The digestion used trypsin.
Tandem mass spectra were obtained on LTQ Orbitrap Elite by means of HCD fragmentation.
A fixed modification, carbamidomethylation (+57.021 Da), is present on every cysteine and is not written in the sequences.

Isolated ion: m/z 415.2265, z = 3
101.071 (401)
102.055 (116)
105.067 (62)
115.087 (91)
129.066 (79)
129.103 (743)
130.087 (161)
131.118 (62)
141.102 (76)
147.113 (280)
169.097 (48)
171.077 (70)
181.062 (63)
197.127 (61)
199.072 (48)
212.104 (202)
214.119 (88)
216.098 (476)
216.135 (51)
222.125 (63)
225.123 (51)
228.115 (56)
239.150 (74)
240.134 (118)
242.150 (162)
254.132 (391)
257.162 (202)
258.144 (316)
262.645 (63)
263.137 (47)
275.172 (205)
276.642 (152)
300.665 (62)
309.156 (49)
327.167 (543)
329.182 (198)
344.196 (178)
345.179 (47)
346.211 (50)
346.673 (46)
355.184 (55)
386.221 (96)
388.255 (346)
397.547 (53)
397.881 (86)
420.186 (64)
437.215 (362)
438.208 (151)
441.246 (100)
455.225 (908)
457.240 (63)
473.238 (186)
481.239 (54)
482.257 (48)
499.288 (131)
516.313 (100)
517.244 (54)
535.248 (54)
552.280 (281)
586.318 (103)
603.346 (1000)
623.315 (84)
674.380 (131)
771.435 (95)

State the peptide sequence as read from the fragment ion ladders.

The 3+ precursor at m/z 415.2265 corresponds to a neutral mass of 1242.658 Da.

y series from the C-terminal end, starting value H2O + H+ (19.018):
y1 147.113: +128.095 = K
y2 275.172: +128.059 = Q
y3 388.255: +113.083 = L/I
y4 516.313: +128.058 = Q
y5 603.346: +87.033 = S
y6 674.380: +71.034 = A
y7 771.435: +97.055 = P
Between the last y ion and the whole peptide (MH+): 472.23 = unidentified residues

The b ladder begins at 1.007 (a proton) and is read from the N-terminus:
b(n) 345.179: +344.172 = unidentified residues
b(n) 473.238: +128.059 = Q

From these steps alone: <gap 344.172>QPASQLQK. Read L as L or I.

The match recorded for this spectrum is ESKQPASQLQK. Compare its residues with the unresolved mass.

ESK weighs 344.170, for the gap of 344.172.
Peptide mass: 1242.657 Da (calculated).

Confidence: confident, 99%
Explained peaks:
mz,ion
603.346,y5
455.225,b4-18
129.103,y1-18
327.167,b3-18
216.098,int. SQ
101.071,imm. Q
388.255,y3
258.144,y2-17
552.280,b5-18
147.113,y1
275.172,y2
257.162,y2-18
329.182,y6-17^2
473.238,b4
344.196,int. SKQ
242.150,int. QL
130.087,y1-17
276.642,b5-18^2
674.380,y6
499.288,y4-17
102.055,a1
586.318,y5-17
441.246,y8-18^2
516.313,y4
386.221,y7^2
771.435,y7
623.315,b6-18
141.102,int. PA-28
457.240,int. SQLQ
228.115,b4-18^2
216.135,int. SK
199.072,b2-18
169.097,int. PA
345.179,b3